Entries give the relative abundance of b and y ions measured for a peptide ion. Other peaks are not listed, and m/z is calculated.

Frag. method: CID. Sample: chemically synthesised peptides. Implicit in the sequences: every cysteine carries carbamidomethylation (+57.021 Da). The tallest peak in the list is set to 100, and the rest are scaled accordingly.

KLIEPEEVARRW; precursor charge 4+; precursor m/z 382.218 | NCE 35
196.784/1 y4 3+
205.097/1 y1
242.186/24 b2
259.153/3 y3 2+
294.672/1 y4 2+
315.835/1 y7 3+
344.206/7 y5 2+
348.186/65 y8 3+
355.270/23 b3
355.708/7 b6 2+
391.200/2 y9 3+
408.727/43 y6 2+
428.895/2 y10 3+
466.589/44 y11 3+
473.249/13 y7 2+
484.313/23 b4
521.775/100 y8 2+
586.296/3 y9 2+

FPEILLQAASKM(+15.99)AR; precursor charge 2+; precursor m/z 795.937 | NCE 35
374.171/15 b3
393.191/8 y3
487.255/23 b4
521.286/15 y4
600.339/31 b5
608.318/38 y5
609.355/38 y11 2+
673.877/23 y12 2+
679.356/62 y6
713.423/38 b6
722.403/46 y13 2+
750.393/85 y7
841.482/23 b7
878.451/100 y8
912.519/15 b8
983.556/15 b9
991.535/85 y9
1104.619/62 y10
1198.683/8 b11
1217.703/8 y11
1346.746/8 y12

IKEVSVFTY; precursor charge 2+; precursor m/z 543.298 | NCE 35
182.081/40 y1
242.186/9 b2
283.129/39 y2
371.229/5 b3
402.237/1 b7 2+
430.197/85 y3
452.761/26 b8 2+
470.297/60 b4
486.755/1 y8 2+
529.266/10 y4
557.329/13 b5
616.298/43 y5
656.398/100 b6
715.366/4 y6
803.466/44 b7
844.409/15 y7
904.514/87 b8
972.504/4 y8

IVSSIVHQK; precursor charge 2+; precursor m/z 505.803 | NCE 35
213.160/16 b2
275.171/9 y2
300.192/3 b3
356.211/2 y6 2+
387.224/2 b4
399.727/38 y7 2+
412.230/9 y3
449.261/15 y8 2+
500.308/1 b5
511.299/6 y4
599.376/2 b6
624.383/7 y5
711.415/9 y6
736.435/13 b7
798.447/100 y7
864.494/4 b8
897.515/3 y8